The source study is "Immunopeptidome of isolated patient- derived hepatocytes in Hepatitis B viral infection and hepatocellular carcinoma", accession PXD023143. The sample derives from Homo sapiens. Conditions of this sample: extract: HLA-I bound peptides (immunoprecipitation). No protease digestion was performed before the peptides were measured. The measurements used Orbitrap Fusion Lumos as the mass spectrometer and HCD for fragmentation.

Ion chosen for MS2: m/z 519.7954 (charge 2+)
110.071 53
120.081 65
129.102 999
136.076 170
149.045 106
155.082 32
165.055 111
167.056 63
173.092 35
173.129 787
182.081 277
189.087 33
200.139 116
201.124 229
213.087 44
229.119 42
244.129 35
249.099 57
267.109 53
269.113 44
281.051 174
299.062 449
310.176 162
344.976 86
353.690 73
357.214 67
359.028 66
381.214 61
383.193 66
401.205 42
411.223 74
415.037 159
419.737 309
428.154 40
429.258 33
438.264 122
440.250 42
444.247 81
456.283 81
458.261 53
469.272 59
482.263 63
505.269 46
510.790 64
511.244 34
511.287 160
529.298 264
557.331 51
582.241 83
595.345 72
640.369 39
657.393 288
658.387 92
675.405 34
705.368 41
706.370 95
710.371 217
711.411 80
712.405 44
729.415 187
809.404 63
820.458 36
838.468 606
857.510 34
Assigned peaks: y1 +Y (182.081) | y2 +K (310.176) | y3 +A (381.214) | y4 +T (482.263) | y5 +L (595.345) | y6 +D (710.371) | y7 +K (838.468) | y7(2+) (419.737) | y8(2+) +V (469.272) | b2 +TV (201.124) | b4 +KD (444.247) | b5 +L (557.331) | b7 +TA (729.415) | b8 +K (857.510) | b8(2+) (429.258) | y7-H2O (820.458) | y7-NH3(2+) (411.223) | b6-H2O (640.369) | b7-H2O (711.411) | a2 (173.129) | prec-H2O(2+) (510.790) | prec-NH3(2+) (511.287) | TA-H2O internal (155.082) | TA internal (173.092) | AK internal (200.139) | DL internal (229.119) | KD internal (244.129) | KDL internal (357.214) | DLTA internal (401.205) | VKDL internal (456.283) | KDLT internal (458.261) | immonium Y (136.076)
Sequence: TVKDLTAKY (confidence 99%)
Modifications: none
Molecular formula: C47H79N11O15
Monoisotopic mass: 1037.5757 Da
Precursor error: +0.5 ppm
Taxon: Homo sapiens
Neutral mass: 1037.576 Da
Order not shown by the fragments: none